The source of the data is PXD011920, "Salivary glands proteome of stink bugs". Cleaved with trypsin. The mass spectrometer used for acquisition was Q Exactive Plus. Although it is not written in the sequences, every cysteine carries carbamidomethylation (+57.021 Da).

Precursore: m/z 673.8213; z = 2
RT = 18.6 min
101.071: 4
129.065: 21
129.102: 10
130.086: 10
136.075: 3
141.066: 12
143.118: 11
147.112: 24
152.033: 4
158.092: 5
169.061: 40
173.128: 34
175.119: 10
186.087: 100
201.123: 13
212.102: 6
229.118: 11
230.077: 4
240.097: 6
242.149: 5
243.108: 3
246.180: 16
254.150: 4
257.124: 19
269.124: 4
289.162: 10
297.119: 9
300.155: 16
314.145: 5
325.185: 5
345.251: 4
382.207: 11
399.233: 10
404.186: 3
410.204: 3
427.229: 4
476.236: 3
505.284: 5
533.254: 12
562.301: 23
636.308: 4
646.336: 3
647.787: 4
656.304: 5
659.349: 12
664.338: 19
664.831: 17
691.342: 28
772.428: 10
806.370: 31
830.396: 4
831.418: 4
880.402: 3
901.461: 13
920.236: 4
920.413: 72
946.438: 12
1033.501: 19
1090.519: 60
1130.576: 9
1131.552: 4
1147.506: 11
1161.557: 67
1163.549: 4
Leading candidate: GQAGLNDEGCVVK [very strong, 99%]
Chemical formula: C54H91N17O21S
Calculated mass: 1345.6296 Da
Bonds covered: 11 of 12
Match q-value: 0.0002
Peak assignments:
immonium Q	101.071
int(AG)	129.065
y1-H2O	129.102
y1-NH3	130.086
y1	147.112
a2	158.092
b2-NH3	169.061
b2	186.087
int(ND)	230.077
b3-NH3	240.097
int(AGL)	242.149
y2	246.180
b3	257.124
b4-NH3	297.119
b4	314.145
y3	345.251
a5	399.233
b5-NH3	410.204
b5	427.229
y4	505.284
y5	562.301
y12-H2O++	636.308
b7	656.304
y6	691.342
y7	806.370
y8	920.413
y9	1033.501
y10	1090.519
y11	1161.557